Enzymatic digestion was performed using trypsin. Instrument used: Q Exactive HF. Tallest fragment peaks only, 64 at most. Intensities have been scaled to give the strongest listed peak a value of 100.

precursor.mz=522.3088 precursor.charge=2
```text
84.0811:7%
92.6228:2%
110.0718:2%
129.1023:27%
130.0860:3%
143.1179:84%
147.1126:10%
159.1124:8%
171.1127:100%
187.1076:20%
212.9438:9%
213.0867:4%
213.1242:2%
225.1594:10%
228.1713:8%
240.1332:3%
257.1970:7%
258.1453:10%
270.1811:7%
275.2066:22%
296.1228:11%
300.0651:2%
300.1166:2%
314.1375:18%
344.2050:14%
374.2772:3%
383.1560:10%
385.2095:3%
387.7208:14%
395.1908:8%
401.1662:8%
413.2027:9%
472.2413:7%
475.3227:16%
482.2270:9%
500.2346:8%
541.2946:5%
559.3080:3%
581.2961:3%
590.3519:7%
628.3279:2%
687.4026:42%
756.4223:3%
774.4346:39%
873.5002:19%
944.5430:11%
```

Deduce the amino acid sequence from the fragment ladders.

The precursor m/z of 522.3088 at charge 2+ translates to a neutral mass of 1042.603 Da.

y-ion series, C-terminus onward, starting at 19.018 (water plus a proton):
y1 147.1126: +128.0948 = K
y2 275.2066: +128.0940 = K
y3 374.2772: +99.0706 = V
y4 475.3227: +101.0455 = T
y5 590.3519: +115.0292 = D
y6 687.4026: +97.0507 = P
y7 774.4346: +87.0320 = S
y8 873.5002: +99.0656 = V
y9 944.5430: +71.0428 = A
Difference between MH+ and the last y ion: 99.07 = V

b series | from N-terminus | start H+ (1.007):
b2 171.1127: +170.1054 = a gap (could be A + V, or G + L/I, in either order)
b3 270.1811: +99.0684 = V

Peptide: VAVSPDTVKK | calculated mass: 1042.602 Da.

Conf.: very strong
Identified fragments:
ion	m/z
Imm-K-NH3	84.08
y1-H2O	129.10
y1-NH3	130.09
a2	143.12
y1	147.11
internal-VS-CO	159.11
b2	171.11
internal-VS	187.11
internal-PD	213.09
internal-VK	228.17
internal-AVS-H2O	240.13
y2-H2O	257.20
internal-AVS	258.15
b3	270.18
y2	275.21
internal-SPD	300.12
y6^2	344.21
y3	374.28
y7^2	387.72
internal-SPDT	401.17
internal-PDTV	413.20
y4	475.32
internal-PDTVK	541.29
y5	590.35
y6	687.40
y7-H2O	756.42
y7	774.43
y8	873.50
y9	944.54